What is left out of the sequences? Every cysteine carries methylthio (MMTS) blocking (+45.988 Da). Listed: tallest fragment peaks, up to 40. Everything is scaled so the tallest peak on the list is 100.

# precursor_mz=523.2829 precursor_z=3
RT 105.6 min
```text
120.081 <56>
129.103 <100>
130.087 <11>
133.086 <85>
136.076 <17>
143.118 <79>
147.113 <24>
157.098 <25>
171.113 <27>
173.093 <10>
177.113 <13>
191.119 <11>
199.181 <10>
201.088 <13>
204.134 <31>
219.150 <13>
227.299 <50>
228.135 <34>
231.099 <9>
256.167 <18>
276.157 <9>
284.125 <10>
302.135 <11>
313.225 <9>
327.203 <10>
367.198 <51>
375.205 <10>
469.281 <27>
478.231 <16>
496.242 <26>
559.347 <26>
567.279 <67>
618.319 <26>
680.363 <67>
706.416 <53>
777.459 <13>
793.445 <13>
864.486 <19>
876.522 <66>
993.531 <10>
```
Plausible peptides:
#1 GVVFATEALLAEYGK: confident
Chemical formula: C73H114N16O22 | Monoisotopic mass: 1566.8294 Da | Precursor error: -1.6 ppm | Intensity explained: 51% | Backbone bonds with an ion: 11 of 14 | Order taken from the database: G1-V2, F4-T6
Fragment matches:
147.113: y1
204.134: y2
367.198: y3
496.242: y4
567.279: y5
680.363: y6
793.445: y7
864.486: y8
993.531: y9
157.098: b2
256.167: b3
130.087: y1-NH3
478.231: y4-H2O
129.103: a2
173.093: internal AT
201.088: internal EA
231.099: internal TE
284.125: internal ATE-H2O
302.135: internal ATE
120.081: F immonium
136.076: Y immonium

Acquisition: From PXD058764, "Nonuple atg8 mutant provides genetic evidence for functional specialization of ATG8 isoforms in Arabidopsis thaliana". Sample organism: Arabidopsis thaliana. The protease used was trypsin. Fragmentation by HCD; spectra measured on Orbitrap Exploris 480.